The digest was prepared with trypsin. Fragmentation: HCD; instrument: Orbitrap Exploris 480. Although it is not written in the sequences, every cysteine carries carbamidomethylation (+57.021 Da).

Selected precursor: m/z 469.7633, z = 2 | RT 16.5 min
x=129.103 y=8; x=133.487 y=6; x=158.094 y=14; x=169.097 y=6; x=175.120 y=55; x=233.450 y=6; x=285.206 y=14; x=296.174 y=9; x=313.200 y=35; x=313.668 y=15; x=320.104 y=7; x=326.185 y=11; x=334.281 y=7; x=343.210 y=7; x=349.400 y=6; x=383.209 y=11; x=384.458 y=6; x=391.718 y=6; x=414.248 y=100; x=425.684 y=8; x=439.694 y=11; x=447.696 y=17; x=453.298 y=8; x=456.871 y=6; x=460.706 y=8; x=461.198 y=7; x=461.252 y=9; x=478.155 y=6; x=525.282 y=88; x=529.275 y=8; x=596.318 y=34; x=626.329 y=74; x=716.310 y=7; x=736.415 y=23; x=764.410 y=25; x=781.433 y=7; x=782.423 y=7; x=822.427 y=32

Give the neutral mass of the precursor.
937.512 Da, found by subtracting 1.00728 from the m/z and multiplying the difference by 2.

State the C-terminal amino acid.
Arginine, i.e. R.

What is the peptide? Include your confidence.
VGRPDAPAR
Probability: 99%

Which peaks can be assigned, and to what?
129.103 a_2 | 158.094 y_1-NH3 | 169.097 AP internal | 175.120 y_1 | 285.206 a_3 | 296.174 b_3-NH3 | 313.200 b_3 | 313.668 y_6^2 | 326.185 y_3-NH3 | 343.210 y_3 | 383.209 y_7-NH3^2 | 391.718 y_7^2 | 414.248 y_4 | 461.252 precursor-NH3^2 | 525.282 b_5 | 529.275 y_5 | 596.318 b_6 | 626.329 y_6 | 736.415 a_8 | 764.410 b_8 | 822.427 y_8-NH3

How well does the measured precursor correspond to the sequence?
The calculated value is m/z 469.7620, and the resulting error is +2.9 ppm.

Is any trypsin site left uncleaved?
No missed sites.

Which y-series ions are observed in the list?
y1, y3, y4, y5, y6 and y7.